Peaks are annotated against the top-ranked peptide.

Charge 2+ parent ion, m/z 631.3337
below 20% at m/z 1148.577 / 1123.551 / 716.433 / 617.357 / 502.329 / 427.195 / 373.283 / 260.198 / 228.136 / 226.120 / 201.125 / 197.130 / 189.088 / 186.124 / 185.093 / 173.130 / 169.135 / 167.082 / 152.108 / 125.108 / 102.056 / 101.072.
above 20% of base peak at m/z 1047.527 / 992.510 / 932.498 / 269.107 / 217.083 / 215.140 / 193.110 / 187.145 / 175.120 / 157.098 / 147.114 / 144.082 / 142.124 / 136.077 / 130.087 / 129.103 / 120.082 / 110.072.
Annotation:
147.114  y1
260.198  y2
373.283  y3
502.329  y4
617.357  y5
932.498  y8
1047.527  y9
1148.577  y10
215.140  b2
129.103  y1-H2O
130.087  y1-NH3
197.130  b2-H2O
187.145  a2
102.056  Imm-E
Proposed peptide: LTDSEVDELLK
Confidence: firm
Modifications: none | Cleavages seen: 8 of 10 | Species: Candida albicans | Precursor neutral mass: 1260.653 Da | Order not shown by the fragments: S4-V6

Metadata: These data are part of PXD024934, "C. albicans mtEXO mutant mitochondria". Organism(s): Candida albicans. Recorded for this sample: material: isolated mitochondria; extract: FASP trypsin digest. Digestion: trypsin. The measurements used LTQ Orbitrap Elite as the mass spectrometer and HCD for fragmentation.